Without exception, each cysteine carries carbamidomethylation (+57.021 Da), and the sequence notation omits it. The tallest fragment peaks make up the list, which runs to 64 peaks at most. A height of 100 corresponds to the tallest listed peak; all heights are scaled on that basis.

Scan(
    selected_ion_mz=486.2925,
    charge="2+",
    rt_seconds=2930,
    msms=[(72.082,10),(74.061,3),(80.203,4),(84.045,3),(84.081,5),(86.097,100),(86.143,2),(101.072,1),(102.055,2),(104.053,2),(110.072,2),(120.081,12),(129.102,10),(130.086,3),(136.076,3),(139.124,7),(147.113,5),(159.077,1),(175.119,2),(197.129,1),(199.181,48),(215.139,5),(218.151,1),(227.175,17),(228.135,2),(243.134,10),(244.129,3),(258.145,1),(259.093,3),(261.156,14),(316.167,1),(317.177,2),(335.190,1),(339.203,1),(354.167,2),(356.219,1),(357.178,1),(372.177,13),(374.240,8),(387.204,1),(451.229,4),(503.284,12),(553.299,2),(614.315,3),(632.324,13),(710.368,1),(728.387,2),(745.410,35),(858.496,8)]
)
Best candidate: LLLEELNK
Match confidence: very high, 99%
Modifications: none
Chemical formula: C44H78N10O14
Precursor error: +0.6 ppm
Intensity explained: 83%
Cleavages seen: 7 of 7
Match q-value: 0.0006
From protein: Flagellar basal body-associated protein FliL (fliL, A0A0B7GYU7)
Location: 127-134
Precursor neutral mass: 970.570 Da
Stretches of unproven order: none
Ions assigned: 147.113 -> y(1)+ +K; 261.156 -> y(2)+ +N; 374.240 -> y(3)+ +L; 503.284 -> y(4)+ +E; 632.324 -> y(5)+ +E; 745.410 -> y(6)+ +L; 858.496 -> y(7)+ +L; 227.175 -> b(2)+ +LL; 129.102 -> y(1)-H2O+; 130.086 -> y(1)-NH3+; 244.129 -> y(2)-NH3+; 614.315 -> y(5)-H2O+; 728.387 -> y(6)-NH3+; 199.181 -> a(2)+; 215.139 -> internal-LE-CO; 228.135 -> internal-LN; 243.134 -> internal-LE; 259.093 -> internal-EE; 354.167 -> internal-LEE-H2O; 356.219 -> internal-LLE; 357.178 -> internal-ELN; 372.177 -> internal-LEE; 84.045 -> immonium E-H2O; 84.081 -> immonium K-NH3; 86.097 -> immonium L/I; 102.055 -> immonium E

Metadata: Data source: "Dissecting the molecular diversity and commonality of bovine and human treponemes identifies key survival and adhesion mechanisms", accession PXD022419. Sample conditions: organism: Treponema phagedenis; material: cell pellet. The protease here was trypsin. Mass spectrometer used: Q Exactive.